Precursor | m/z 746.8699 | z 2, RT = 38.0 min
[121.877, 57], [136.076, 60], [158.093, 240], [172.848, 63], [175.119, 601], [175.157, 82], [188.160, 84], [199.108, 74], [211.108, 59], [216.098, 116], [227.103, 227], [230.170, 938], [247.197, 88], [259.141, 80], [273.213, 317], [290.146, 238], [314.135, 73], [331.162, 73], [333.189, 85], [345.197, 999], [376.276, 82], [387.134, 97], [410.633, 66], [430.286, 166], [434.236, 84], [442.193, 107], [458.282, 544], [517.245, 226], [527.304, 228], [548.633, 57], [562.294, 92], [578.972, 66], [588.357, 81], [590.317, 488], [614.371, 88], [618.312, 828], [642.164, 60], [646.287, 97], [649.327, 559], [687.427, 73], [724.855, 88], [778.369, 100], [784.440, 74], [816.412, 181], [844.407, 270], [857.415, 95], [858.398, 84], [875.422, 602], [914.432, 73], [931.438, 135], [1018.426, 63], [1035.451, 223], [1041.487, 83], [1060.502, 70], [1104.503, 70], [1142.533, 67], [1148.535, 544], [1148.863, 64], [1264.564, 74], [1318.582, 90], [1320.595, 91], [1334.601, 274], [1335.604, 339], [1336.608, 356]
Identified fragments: 158.093 (y1-NH3) | 175.119 (y1) | 199.108 (internal PE-CO) | 216.098 (internal SQ) | 227.103 (internal PE) | 230.170 (intact tag) | 259.141 (y2-NH3) | 314.135 (internal PES) | 333.189 (y3) | 345.197 (b1) | 387.134 (internal C[Carbamidomethyl]PE) | 430.286 (a2) | 434.236 (y4) | 442.193 (internal PESQ) | 458.282 (b2) | 562.294 (y5) | 590.317 (a3) | 618.312 (b3) | 649.327 (y6) | 778.369 (y7) | 816.412 (a5) | 844.407 (b5) | 857.415 (y8-H2O) | 858.398 (y8-NH3) | 875.422 (y8) | 931.438 (b6) | 1018.426 (y9-NH3) | 1035.451 (y9) | 1041.487 (b7-H2O) | 1142.533 (b8-H2O) | 1148.535 (y10)
Sequence: [TMT6plex]-DLC[Carbamidomethyl]PESQTGTR, 99%
Modified residues: a TMT 6/10/11-plex tag on the N-terminus and carbamidomethylation on C3 | Monoisotopic mass: 1491.7190 Da | Precursor mass error: +4.2 ppm | Explained intensity: 69% | Backbone bonds with an ion: 9 of 10 | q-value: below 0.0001 | Organism: Mus musculus | Measured neutral mass: 1491.725 Da

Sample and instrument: Sample organism: Mus musculus. Recorded for this sample: material: spinal cord, Triton X-100 insoluble fraction; extract: 0.5% Triton X-100 insoluble fraction. Digest: trypsin. Spectra from Orbitrap Fusion Lumos.